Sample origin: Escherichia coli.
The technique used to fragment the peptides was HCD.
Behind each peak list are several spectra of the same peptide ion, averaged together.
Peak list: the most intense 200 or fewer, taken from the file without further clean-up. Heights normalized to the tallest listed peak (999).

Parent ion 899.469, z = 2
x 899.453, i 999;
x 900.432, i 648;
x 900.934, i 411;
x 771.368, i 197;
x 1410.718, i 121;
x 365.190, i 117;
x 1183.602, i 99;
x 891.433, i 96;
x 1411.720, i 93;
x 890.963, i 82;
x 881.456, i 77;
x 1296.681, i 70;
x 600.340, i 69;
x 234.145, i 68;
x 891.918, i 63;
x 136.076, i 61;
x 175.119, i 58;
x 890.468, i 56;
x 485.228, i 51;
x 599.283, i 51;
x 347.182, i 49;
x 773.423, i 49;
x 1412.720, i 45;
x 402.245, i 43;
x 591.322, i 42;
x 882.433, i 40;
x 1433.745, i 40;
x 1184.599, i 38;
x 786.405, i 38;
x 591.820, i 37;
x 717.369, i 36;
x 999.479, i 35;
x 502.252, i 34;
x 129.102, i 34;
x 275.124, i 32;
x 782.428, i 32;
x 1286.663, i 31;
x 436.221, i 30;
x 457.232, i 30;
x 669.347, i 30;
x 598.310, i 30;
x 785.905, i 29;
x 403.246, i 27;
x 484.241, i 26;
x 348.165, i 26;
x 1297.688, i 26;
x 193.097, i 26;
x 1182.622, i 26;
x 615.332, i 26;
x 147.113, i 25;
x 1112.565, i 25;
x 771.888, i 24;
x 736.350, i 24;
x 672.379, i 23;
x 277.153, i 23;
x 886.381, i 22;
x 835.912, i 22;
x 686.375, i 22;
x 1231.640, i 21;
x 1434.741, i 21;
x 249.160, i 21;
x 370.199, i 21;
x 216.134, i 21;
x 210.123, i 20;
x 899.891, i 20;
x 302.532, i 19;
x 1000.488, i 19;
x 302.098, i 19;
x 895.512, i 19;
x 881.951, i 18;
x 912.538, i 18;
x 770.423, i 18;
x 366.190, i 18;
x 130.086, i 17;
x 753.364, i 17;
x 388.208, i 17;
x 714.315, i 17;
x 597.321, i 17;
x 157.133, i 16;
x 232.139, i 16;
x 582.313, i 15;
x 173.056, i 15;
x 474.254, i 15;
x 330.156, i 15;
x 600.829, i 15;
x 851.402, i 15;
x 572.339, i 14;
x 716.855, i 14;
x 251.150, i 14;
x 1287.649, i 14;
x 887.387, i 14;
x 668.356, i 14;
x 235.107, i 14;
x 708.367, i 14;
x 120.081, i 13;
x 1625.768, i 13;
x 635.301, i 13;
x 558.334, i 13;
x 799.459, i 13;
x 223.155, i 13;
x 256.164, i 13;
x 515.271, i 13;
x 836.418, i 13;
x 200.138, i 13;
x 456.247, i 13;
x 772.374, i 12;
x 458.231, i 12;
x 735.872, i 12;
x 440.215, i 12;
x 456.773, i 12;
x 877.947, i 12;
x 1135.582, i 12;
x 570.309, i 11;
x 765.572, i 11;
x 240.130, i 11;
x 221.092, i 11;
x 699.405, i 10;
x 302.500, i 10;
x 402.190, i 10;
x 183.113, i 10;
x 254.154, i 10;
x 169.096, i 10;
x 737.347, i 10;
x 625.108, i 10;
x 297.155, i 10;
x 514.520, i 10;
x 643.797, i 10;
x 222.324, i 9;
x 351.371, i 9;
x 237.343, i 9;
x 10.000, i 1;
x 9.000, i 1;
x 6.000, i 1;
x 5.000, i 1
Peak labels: 147.113 (y1) | 234.145 (y2) | 436.221 (y4) | 599.283 (y5) | 714.315 (y6) | 886.381 (y8) | 999.479 (y9) | 1112.565 (y10) | 1183.602 (y11) | 1296.681 (y12) | 785.905 (y14 2+) | 365.190 (b3) | 502.252 (b4) | 615.332 (b5) | 686.375 (b6) | 799.459 (b7) | 912.538 (b8) | 456.773 (b8 2+) | 1433.745 (b13) | 717.369 (b13 2+) | 129.102 (y1-H2O) | 130.086 (y1-NH3) | 216.134 (y2-H2O) | 210.123 (b2-H2O) | 347.182 (b3-H2O) | 348.165 (b3-NH3) | 484.241 (b4-H2O) | 485.228 (b4-NH3) | 597.321 (b5-H2O) | 598.310 (b5-NH3) | 668.356 (b6-H2O) | 669.347 (b6-NH3) | 782.428 (b7-NH3) | 895.512 (b8-NH3) | 1182.622 (b11-NH3) | 591.322 (b11-H2O 2+) | 708.367 (b13-H2O 2+) | 200.138 (a2) | 474.254 (a4) | 890.468 (precursor-H2O 2+) | 890.963 (precursor-NH3 2+) | 223.155 (int. HI-CO) | 235.107 (int. YA) | 251.150 (int. HI) | 275.124 (int. HH) | 388.208 (int. HHI) | 136.076 (imm. Y) | 366.190 (b3 isotope) | 591.820 (b11-H2O 2+ isotope) | 786.405 (y14 2+ isotope) | 887.387 (y8 isotope) | 1000.488 (y9 isotope) | 1184.599 (y11 isotope) | 1297.688 (y12 isotope) | 1434.741 (b13 isotope)
Proposed sequence: QVHHIAIIATDYAMSK (99%)
Chemical formula: C80H128N22O23S
Bonds covered: 13 of 15
Stretches of unproven order: Q1-V2, A9-T10